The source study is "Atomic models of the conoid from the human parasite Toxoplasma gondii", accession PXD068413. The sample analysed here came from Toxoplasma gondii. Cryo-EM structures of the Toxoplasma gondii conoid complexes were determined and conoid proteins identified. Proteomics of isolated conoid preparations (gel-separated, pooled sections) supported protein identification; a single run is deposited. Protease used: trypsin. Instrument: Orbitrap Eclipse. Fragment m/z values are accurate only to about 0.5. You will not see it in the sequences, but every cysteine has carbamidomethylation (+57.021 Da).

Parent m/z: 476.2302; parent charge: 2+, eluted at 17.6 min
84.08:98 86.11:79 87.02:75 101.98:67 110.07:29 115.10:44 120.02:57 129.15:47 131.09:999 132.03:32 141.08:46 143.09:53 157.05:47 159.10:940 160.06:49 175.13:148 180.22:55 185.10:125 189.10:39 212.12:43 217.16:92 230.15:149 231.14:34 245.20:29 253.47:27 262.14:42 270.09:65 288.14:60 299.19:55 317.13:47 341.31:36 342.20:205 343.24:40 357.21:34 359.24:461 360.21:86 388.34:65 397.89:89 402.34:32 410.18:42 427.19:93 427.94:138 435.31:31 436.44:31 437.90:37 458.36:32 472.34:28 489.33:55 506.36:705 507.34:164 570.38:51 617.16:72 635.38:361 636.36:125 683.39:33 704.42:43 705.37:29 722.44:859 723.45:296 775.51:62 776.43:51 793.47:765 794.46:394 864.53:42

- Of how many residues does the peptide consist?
  The peptide has 9 residues.

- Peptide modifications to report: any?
  None to report.

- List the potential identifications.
  #1 SAASEFPSR	almost certain, 99%

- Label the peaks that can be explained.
  - 131.09: a2
- 141.08: b2-H2O
- 159.10: b2
- 175.13: y1
- 212.12: b3-H2O
- 230.15: b3
- 262.14: y2
- 299.19: b4-H2O
- 317.13: b4
- 341.31: y3-H2O
- 342.20: y3-NH3
- 359.24: y3
- 360.21: y3 isotope
- 489.33: y4-NH3
- 506.36: y4
- 507.34: y4 isotope
- 635.38: y5
- 636.36: y5 isotope
- 704.42: y6-H2O
- 722.44: y6
- 723.45: y6 isotope
- 775.51: y7-H2O
- 793.47: y7
- 794.46: y7 isotope
- 864.53: y8

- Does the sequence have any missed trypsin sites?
  Zero missed sites.

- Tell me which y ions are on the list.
  y1, y2, y3, y4, y5, y6, y7 and y8.

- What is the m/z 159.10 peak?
  The ion at m/z 159.10 is b2, corresponding to the first 2 residues (SA), charge 1+.

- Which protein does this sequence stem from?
  Uncharacterized protein (TGME49_234250, S8ETW5), residues 601 to 609.